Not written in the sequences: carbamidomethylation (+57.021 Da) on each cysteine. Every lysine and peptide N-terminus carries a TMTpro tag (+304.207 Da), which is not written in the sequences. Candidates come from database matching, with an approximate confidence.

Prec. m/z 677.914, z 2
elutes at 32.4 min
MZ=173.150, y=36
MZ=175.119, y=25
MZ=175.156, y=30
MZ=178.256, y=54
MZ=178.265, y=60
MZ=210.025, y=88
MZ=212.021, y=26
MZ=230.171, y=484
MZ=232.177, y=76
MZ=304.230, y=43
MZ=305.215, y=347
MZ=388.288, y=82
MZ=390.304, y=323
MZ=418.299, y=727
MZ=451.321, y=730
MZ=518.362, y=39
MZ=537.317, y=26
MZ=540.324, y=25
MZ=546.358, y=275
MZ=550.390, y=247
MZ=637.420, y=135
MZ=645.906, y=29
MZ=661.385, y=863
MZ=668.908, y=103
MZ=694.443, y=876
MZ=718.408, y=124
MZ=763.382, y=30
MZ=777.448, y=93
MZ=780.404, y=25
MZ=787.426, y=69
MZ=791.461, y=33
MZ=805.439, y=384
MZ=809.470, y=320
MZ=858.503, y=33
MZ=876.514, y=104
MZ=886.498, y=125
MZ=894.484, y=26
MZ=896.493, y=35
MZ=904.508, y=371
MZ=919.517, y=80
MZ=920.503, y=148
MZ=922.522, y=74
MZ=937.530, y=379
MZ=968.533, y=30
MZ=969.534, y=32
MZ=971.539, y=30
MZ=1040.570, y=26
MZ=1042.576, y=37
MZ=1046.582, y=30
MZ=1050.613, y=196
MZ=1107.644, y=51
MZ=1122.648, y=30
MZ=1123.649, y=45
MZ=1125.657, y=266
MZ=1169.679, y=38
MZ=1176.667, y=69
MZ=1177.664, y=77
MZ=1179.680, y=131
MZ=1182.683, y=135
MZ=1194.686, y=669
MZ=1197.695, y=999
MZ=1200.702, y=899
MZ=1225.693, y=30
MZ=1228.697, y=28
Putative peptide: LQDGSVK, firm, 99%
Modifications: only the fixed ones
Molecular formula: C47[13C]14H105N11[15N]4O18
Theoretical neutral mass: 1353.8113 Da
Intensity explained: 57%
Bonds covered: 6 of 6
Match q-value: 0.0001
Protein's organism: Mus musculus
Neutral mass: 1353.813 Da
Peak annotations: 305.22 (tag ion), 390.30 (a1), 418.30 (b1), 451.32 (y1), 518.36 (a2), 546.36 (b2), 550.39 (y2), 637.42 (y3), 661.39 (b3), 668.91 (prec-18^2), 694.44 (y4), 718.41 (b4), 777.45 (a5), 787.43 (b5-18), 791.46 (y5-18), 805.44 (b5), 809.47 (y5), 876.51 (a6), 886.50 (b6-18), 904.51 (b6), 919.52 (y6-18), 920.50 (y6-17), 937.53 (y6)

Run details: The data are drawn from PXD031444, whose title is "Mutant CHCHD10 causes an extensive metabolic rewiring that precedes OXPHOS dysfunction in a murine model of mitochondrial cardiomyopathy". The sample analysed here came from Mus musculus. Conditions of this sample: material: heart. For digestion, trypsin was used. Run on Orbitrap Fusion Lumos, fragmented with HCD.